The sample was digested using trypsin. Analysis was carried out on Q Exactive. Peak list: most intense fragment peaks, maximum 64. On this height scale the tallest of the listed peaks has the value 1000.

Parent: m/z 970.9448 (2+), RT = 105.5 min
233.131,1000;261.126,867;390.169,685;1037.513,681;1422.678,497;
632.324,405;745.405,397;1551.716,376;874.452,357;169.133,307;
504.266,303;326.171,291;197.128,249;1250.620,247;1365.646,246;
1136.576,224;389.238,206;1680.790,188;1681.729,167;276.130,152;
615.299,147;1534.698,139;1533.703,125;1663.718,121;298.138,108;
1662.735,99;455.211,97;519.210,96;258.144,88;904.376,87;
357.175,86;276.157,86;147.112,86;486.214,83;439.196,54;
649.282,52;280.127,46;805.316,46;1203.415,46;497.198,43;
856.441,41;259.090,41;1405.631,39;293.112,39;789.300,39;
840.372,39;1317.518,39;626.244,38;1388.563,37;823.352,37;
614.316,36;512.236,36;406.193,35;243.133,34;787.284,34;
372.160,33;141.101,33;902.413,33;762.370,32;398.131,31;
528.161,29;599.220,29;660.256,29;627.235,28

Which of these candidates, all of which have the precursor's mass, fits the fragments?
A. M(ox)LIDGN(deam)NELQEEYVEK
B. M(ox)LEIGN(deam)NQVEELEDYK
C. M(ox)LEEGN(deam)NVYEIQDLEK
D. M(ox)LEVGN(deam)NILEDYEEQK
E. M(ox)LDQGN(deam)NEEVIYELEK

Final answer: C, M(ox)LEEGN(deam)NVYEIQDLEK. Matching the b and y ions to the spectrum gives 6 for A, 5 for B, 19 for C, 5 for D and 5 for E.

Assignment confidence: 95%
Other contenders: M(ox)LEEGNN(deam)VYEIQDLEK - 5%
Peak identities (top candidate): 233.131: a2, 261.126: b2, 390.169: b3, 1037.513: y8, 1422.678: y12, 632.324: y5, 745.405: y6, 1551.716: y13, 874.452: y7, 504.266: y4, 326.171: b3-CH4SO, 197.128: b2-CH4SO, 1250.620: y10, 1365.646: y11, 1136.576: y9, 389.238: y3, 1680.790: y14, 615.299: y5-NH3, 1534.698: y13-NH3, 1533.703: y13-H2O, 1663.718: y14-NH3, 1662.735: y14-H2O, 455.211: b4-CH4SO, 519.210: b4, 258.144: y2-H2O, 904.376: b8, 357.175: IQD internal, 276.157: y2, 147.112: y1, 805.316: b7, 856.441: y7-H2O, 259.090: EE internal, 1405.631: y12-NH3, 293.112: YE internal, 840.372: b8-CH4SO, 614.316: y5-H2O, 512.236: b5-CH4SO, 243.133: LE internal, 787.284: b7-H2O, 372.160: b3-H2O